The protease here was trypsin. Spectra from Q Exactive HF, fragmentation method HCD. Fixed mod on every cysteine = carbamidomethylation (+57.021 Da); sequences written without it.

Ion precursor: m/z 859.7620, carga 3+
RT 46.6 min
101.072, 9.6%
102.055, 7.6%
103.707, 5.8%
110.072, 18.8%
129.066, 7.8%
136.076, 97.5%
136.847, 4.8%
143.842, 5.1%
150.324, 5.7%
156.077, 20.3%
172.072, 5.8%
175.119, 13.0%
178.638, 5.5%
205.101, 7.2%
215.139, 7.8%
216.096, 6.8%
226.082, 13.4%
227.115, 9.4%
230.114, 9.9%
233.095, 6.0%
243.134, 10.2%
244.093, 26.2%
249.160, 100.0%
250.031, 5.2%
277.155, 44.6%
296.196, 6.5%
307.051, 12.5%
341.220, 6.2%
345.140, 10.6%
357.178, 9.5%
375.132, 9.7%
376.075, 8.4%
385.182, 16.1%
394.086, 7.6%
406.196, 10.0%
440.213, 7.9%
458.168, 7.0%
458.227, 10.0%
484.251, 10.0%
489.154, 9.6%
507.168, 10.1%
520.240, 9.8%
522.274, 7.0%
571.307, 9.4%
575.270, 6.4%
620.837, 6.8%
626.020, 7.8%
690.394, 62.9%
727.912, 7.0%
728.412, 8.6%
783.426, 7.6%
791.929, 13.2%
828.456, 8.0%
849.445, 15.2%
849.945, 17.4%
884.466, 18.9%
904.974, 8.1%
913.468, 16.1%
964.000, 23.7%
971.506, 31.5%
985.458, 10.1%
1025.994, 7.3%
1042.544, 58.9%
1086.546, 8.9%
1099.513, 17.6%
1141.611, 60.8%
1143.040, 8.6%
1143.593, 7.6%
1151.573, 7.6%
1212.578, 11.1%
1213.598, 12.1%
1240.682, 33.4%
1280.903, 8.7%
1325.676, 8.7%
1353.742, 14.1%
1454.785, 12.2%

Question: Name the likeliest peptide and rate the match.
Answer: YLENMTQDQTLVVASGHPTGLFR (confident, 99%)

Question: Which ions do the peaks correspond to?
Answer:
a2	249.160
imm Y	136.076
y6	690.394
y11	1141.611
y10	1042.544
b2	277.155
y12	1240.682
y9	971.506
int EN	244.093
y18(2+)	964.000
y8	884.466
imm H	110.072
y16(2+)+i	849.945
y17(2+)	913.468
y16(2+)	849.445
y13	1353.742
int EN-18	226.082
y15(2+)	791.929
y1	175.119
y14	1454.785
int TQD	345.140
int LE	243.134
b3	406.196
int TQ	230.114
b4	520.240
int ENM	375.132
imm Q	101.072
int LEN	357.178
y11(2+)	571.307
y20(2+)	1086.546
y14(2+)+i	728.412
y17-17(2+)	904.974
int TL	215.139
imm E	102.055
y15-17(2+)	783.426
int MT-28	205.101
y14(2+)	727.912
int ASG	216.096
y12(2+)	620.837
int MT	233.095